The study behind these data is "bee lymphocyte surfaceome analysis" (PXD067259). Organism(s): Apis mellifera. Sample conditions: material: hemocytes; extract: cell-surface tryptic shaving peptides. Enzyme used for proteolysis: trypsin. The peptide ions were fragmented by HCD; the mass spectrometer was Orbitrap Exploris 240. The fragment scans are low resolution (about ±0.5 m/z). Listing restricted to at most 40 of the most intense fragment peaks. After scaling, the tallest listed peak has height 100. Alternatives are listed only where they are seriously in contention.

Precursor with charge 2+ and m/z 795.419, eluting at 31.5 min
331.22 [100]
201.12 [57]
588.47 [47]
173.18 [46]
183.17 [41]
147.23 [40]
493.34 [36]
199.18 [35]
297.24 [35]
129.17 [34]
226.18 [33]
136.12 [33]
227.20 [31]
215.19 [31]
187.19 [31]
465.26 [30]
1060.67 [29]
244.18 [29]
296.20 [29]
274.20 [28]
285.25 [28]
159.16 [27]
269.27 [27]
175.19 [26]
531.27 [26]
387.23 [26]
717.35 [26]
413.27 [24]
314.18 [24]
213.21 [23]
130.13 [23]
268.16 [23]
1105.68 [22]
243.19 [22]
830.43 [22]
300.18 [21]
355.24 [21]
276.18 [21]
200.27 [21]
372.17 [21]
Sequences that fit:
* VTLSEGPYHIAQFK [fairly confident]
Calculated mass: 1588.8249 Da | Explained intensity: 37% | Backbone bonds with an ion: 5 of 13 | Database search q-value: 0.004 | From protein: Dynamin-like GTPase OPA1, mitochondrial (413438, A0A7M7IH74) | Organism: Apis mellifera | Measured neutral mass: 1588.823 Da | Residues whose order the peaks leave open: V1-T2, S4-E5, G6-I10, A11-F13
Matched peaks:
| m/z | ion |
|---|---|
| 201.12 | b(2) |
| 588.47 | y(5)-H2O |
| 173.18 | a(2) |
| 183.17 | b(2)-H2O |
| 147.23 | y(1) |
| 493.34 | y(4) |
| 129.17 | y(1)-H2O |
| 136.12 | imm. Y |
| 1060.67 | y(9) |
| 296.20 | b(3)-H2O |
| 531.27 | y(9)(2+) |
| 314.18 | b(3) |
| 276.18 | y(2)-H2O |